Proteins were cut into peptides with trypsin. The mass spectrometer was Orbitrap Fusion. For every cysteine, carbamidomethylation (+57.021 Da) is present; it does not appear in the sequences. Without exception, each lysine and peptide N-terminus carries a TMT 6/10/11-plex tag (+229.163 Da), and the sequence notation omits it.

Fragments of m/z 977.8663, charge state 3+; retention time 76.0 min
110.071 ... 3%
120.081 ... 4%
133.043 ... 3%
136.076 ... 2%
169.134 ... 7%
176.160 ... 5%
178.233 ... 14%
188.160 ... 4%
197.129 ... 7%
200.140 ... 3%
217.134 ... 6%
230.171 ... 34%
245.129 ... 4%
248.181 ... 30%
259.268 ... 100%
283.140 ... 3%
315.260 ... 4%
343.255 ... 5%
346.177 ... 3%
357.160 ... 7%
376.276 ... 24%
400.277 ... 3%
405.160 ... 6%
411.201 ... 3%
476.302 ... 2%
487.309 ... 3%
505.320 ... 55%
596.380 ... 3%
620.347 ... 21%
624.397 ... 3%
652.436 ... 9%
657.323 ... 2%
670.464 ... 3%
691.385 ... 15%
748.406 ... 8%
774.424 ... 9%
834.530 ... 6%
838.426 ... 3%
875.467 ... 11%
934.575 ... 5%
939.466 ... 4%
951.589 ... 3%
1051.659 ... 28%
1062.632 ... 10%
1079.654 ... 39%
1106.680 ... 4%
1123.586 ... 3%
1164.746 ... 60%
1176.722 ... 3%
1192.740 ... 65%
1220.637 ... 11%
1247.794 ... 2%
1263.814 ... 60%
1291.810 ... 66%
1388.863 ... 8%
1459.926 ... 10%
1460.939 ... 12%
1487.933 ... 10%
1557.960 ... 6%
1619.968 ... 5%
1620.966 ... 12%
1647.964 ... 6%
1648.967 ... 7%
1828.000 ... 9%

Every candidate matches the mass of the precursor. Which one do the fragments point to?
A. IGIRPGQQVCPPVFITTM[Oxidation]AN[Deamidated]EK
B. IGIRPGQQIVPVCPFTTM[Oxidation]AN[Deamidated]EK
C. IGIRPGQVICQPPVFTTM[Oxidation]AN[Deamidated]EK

Answer: B
b and y ion matches: 11 for A, 16 for B and 10 for C.

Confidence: secure
Peak identities: 120.081 Imm-F, 133.043 Imm-C(cam), 169.134 internal VP-CO, 197.129 internal VP, 217.134 internal PF-CO, 230.171 whole tag, 245.129 internal PF, 283.140 internal PGQ, 315.260 a1, 343.255 b1, 346.177 internal PFT, 357.160 internal PVC, 376.276 y1, 400.277 b2, 405.160 internal CPF, 411.201 y5-NH3²⁺, 476.302 b7²⁺, 487.309 y2-H2O, 505.320 y2, 620.347 y3, 652.436 b4-NH3, 691.385 y4, 774.424 y5-CH4SO, 838.426 y5, 875.467 y6-CH4SO, 934.575 b7-NH3, 939.466 y6, 951.589 b7, 1051.659 a8, 1062.632 b8-NH3, 1079.654 b8, 1123.586 y8-CH4SO, 1164.746 a9, 1192.740 b9, 1220.637 y9-CH4SO, 1263.814 a10, 1291.810 b10, 1388.863 b11, 1459.926 a12, 1460.939 a12 iso1, 1487.933 b12, 1619.968 a13, 1647.964 b13, 1648.967 b13 iso1